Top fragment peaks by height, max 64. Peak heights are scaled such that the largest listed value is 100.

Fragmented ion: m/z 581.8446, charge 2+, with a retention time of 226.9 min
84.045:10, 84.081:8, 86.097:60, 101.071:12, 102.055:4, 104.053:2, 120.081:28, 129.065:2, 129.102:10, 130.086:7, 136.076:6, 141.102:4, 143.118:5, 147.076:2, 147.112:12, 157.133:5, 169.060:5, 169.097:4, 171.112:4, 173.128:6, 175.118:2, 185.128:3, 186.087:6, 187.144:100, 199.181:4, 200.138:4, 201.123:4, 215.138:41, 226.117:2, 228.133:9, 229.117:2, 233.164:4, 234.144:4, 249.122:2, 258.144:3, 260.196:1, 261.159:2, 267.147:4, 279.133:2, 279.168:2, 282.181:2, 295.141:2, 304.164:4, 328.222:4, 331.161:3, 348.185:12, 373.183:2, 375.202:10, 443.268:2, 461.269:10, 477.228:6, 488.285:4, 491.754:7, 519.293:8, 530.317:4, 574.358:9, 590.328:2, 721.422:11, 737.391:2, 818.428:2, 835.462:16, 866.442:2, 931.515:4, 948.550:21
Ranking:
1. TLLNFLINSK (very high, 99%)
Modified residues: none | Monoisotopic mass: 1161.6758 Da | Protein: Protein downstream neighbor of Son (DONSON, Q9NYP3) | Precursor neutral mass: 1161.675 Da
Explained peaks: y1 = 147.112 | y2 = 234.144 | y3 = 348.185 | y4 = 461.269 | y5 = 574.358 | y6 = 721.422 | y7 = 835.462 | y8 = 948.550 | b2 = 215.138 | b3 = 328.222 | y1-H2O = 129.102 | y1-NH3 = 130.086 | y3-NH3 = 331.161 | y5-NH3²⁺ = 279.168 | y8-NH3 = 931.515 | a2 = 187.144 | internal LN-CO = 200.138 | internal LN = 228.133 | internal FL-CO = 233.164 | internal FL = 261.159 | internal LNF = 375.202 | internal LLNF = 488.285 | imm. K-NH3 = 84.081 | imm. L/I = 86.097 | imm. F = 120.081

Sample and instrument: The sample was taken from Homo sapiens. Sample details: strain: K562; treatment: none (nuclear proteome); extract: nuclear extract, FASP digest; method: label-free, SAX fractionation; fraction: SAX pH 8. Fragmented by HCD.